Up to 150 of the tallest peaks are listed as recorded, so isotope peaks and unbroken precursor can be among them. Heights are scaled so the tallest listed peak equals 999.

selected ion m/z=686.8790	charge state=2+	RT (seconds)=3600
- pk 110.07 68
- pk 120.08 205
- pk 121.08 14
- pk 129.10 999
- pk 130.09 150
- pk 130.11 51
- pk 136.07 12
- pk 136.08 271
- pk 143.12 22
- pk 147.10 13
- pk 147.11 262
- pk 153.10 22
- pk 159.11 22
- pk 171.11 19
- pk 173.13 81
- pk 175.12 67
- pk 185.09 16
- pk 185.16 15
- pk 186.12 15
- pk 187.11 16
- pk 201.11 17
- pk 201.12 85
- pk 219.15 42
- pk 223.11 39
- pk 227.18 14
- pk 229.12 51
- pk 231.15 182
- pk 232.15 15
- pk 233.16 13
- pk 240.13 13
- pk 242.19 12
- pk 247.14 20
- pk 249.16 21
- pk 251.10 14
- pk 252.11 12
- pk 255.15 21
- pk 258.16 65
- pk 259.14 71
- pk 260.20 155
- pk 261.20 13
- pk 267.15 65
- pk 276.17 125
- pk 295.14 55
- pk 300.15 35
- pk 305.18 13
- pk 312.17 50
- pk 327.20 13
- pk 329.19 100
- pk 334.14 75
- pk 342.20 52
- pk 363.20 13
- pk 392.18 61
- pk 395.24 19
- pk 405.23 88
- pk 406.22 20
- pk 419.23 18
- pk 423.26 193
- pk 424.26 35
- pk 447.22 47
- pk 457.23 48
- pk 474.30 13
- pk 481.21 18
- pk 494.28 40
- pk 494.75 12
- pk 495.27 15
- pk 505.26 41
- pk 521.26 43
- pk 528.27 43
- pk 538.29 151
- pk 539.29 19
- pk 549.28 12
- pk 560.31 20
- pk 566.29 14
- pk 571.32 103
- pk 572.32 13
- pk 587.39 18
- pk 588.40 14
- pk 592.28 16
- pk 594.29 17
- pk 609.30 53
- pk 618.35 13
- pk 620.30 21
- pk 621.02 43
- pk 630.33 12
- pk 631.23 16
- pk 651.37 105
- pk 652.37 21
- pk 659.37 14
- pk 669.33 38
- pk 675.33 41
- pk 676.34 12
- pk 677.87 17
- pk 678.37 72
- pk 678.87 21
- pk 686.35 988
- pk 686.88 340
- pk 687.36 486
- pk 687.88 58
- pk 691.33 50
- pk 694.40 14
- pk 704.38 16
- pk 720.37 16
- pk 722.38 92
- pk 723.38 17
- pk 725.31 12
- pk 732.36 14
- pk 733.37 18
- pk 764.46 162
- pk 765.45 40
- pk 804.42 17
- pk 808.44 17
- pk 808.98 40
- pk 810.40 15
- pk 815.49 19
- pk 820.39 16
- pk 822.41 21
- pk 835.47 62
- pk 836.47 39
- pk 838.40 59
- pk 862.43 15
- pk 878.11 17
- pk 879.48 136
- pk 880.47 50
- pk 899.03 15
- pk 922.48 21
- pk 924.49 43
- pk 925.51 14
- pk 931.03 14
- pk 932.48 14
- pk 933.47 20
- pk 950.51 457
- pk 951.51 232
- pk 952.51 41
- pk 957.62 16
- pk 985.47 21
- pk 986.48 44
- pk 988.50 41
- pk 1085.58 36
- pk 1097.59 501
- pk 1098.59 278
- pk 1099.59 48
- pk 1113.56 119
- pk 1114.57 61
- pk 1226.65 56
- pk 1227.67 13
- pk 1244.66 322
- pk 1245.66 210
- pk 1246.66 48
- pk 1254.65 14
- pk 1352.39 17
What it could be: {"KFFADLLDYIK": 0.99}
Protein match: Hypoxanthine-guanine phosphoribosyltransferase (HPRT1, P00492) | Location: 73-83 | Organism: Homo sapiens
Interpreted peaks: 147.11 y1, 260.20 y2, 423.26 y3, 538.29 y4, 651.37 y5, 764.46 y6, 879.48 y7, 1097.59 y9, 1244.66 y10, 276.17 b2, 494.28 b4, 609.30 b5, 722.38 b6, 835.47 b7, 950.51 b8, 1113.56 b9, 1226.65 b10, 129.10 y1-H2O, 130.09 y1-NH3, 242.19 y2-H2O, 521.26 y4-NH3, 258.16 b2-H2O, 259.14 b2-NH3, 405.23 b3-H2O, 406.22 b3-NH3, 704.38 b6-H2O, 933.47 b8-NH3, 395.24 a3, 694.40 a6, 677.87 p-H2O(2+), 678.37 p-NH3(2+), 686.88 p(2+), 201.12 internal DL-CO, 227.18 internal LL, 229.12 internal DL, 267.15 internal FF-CO, 295.14 internal FF, 300.15 internal ADL, 334.14 internal FAD, 342.20 internal DLL, 392.18 internal LDY, 447.22 internal FADL, 457.23 internal DLLD, 481.21 internal FFAD, 505.26 internal LLDY, 120.08 immonium F, 136.08 immonium Y, 121.08 immonium F M+1, 130.11 y1-H2O M+1, 261.20 y2 M+1, 424.26 y3 M+1, 539.29 y4 M+1, 652.37 y5 M+1, 678.87 p-NH3(2+) M+1, 723.38 b6 M+1, 765.45 y6 M+1, 836.47 b7 M+1, 951.51 b8 M+1, 952.51 b8 M+2, 1098.59 y9 M+1, 1099.59 y9 M+2, 1114.57 b9 M+1, 1245.66 y10 M+1, 1246.66 y10 M+2

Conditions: Sample source (organism): Homo sapiens. These are HCD spectra.